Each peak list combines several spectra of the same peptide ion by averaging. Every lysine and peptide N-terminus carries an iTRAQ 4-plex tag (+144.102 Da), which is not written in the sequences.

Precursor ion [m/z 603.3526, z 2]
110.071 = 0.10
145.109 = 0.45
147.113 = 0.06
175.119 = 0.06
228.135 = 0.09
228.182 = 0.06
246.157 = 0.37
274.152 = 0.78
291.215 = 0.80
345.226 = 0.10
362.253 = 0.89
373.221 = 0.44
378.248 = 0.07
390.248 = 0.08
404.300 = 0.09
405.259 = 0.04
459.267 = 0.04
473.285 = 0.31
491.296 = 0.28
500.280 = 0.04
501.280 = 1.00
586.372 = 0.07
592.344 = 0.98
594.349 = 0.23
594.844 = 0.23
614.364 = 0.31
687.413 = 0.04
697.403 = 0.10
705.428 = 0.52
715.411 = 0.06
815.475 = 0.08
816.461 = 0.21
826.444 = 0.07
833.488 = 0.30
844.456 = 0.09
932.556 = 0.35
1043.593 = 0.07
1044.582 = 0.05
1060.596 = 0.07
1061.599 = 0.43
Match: EVQITEAK (prob. 99%)
Theoretical neutral mass: 1204.6907 Da | Backbone bonds with an ion: 7 of 7 | Order taken from the database: none
Peak labels:
- y1, 291.215
- y2, 362.253
- y3, 491.296
- y4, 592.344
- y5, 705.428
- y6, 833.488
- y7, 932.556
- b1, 274.152
- b2, 373.221
- b3, 501.280
- b4, 614.364
- b5, 715.411
- b6, 844.456
- y5-H2O, 687.413
- y6-H2O, 815.475
- y6-NH3, 816.461
- b5-H2O, 697.403
- b6-H2O, 826.444
- a1, 246.157
- a2, 345.226
- a3, 473.285
- a4, 586.372
- precursor-H2O 2+, 594.349
- precursor-NH3 2+, 594.844
- internal VQ, 228.135
- tag ion, 145.109

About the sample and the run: Source organism: Plasmodium falciparum. Fragmentation | HCD.